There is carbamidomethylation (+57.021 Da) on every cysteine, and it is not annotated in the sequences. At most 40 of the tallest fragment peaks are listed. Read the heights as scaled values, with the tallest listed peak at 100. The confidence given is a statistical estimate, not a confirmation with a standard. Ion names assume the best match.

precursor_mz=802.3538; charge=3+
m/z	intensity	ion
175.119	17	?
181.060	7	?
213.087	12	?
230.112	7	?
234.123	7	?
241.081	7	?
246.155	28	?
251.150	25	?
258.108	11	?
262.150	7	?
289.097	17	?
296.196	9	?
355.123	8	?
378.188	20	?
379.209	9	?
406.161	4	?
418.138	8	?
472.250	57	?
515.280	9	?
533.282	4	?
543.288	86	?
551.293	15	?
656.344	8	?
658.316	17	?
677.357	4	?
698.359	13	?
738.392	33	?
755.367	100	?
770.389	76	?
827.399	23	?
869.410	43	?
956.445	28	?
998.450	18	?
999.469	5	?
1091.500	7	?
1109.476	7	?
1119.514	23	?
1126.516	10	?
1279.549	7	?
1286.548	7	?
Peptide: unassigned

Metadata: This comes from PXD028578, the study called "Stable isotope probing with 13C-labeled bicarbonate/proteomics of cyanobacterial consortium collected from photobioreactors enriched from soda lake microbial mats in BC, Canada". Sample conditions: organism: cyanobacterial consortium (Candidatus Phormidium alkaliphilum with heterotrophic bacteria); material: cell pellet; treatment: 13C-bicarbonate (2% 13C); setting: stirred photobioreactor, 16:8 h light:dark. For digestion, trypsin was used. The mass spectrometer used was Q Exactive, with HCD as the fragmentation method.